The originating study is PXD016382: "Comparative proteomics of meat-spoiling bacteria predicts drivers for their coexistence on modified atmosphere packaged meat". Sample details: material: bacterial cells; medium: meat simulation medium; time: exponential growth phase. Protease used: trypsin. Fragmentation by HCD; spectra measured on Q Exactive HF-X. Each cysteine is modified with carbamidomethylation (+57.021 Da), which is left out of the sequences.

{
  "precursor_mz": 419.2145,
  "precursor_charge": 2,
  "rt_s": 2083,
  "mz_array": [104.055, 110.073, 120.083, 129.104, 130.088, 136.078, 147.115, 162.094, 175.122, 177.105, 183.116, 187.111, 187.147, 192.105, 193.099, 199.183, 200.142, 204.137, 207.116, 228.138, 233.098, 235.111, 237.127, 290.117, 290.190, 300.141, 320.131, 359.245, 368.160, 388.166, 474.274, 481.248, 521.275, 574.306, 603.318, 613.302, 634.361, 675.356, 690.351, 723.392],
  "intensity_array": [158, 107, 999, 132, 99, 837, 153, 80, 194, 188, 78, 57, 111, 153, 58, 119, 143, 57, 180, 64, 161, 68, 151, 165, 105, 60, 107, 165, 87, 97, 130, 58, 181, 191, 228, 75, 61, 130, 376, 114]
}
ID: FSEDALR
ID confidence: 99%
Next best: none in contention
Monoisotopic mass: 836.4028 Da
Precursor error: +13.9 ppm
Intensity explained: 35%
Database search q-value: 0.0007
From protein: CCA-adding enzyme (cca, A0A1D2KUV8)
Organism: Brochothrix thermosphacta
Peaks accounted for:
- imm(F), 120.08
- y6, 690.35
- y5, 603.32
- y1, 175.12
- a2, 207.12
- y3, 359.25
- y4, 474.27
- b2, 235.11